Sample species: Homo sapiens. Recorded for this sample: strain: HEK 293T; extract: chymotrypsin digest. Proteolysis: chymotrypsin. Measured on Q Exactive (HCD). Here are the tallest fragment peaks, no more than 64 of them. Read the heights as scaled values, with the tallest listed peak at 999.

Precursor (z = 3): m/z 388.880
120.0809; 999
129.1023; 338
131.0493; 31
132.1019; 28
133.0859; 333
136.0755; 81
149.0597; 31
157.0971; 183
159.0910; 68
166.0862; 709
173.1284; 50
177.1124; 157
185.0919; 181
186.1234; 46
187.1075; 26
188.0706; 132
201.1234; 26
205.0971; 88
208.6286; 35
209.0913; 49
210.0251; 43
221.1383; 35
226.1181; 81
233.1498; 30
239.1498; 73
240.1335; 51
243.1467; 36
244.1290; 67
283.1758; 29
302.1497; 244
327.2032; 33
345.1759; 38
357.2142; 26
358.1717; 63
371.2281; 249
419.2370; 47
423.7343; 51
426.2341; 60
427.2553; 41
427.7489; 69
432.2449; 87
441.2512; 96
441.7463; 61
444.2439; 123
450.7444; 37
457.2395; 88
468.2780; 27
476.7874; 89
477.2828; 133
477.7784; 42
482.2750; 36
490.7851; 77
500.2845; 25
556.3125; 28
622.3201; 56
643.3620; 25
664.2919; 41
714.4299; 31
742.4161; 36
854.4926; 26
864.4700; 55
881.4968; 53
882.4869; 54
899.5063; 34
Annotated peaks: 166.0862 -> y(1) | 622.3201 -> y(5) | 244.1290 -> b(2) | 345.1759 -> b(3) | 444.2439 -> b(4) | 450.7444 -> b(8)^2 | 500.2845 -> b(9)^2 | 226.1181 -> b(2)-18 | 426.2341 -> b(4)-18 | 358.1717 -> int NKD | 457.2395 -> int VNKD | 120.0809 -> F immonium
Match: DKTVVNKDVF (confidence 99%)
Chemical formula: C52H85N13O17
Calculated monoisotopic mass: 1163.6186 Da
Protein match: Large ribosomal subunit protein eL27 (RPL27, P61353)
Position in protein: 92-101
Organism: Homo sapiens
Measured neutral mass: 1163.618 Da
Order taken from the database: D1-K2, N6-D8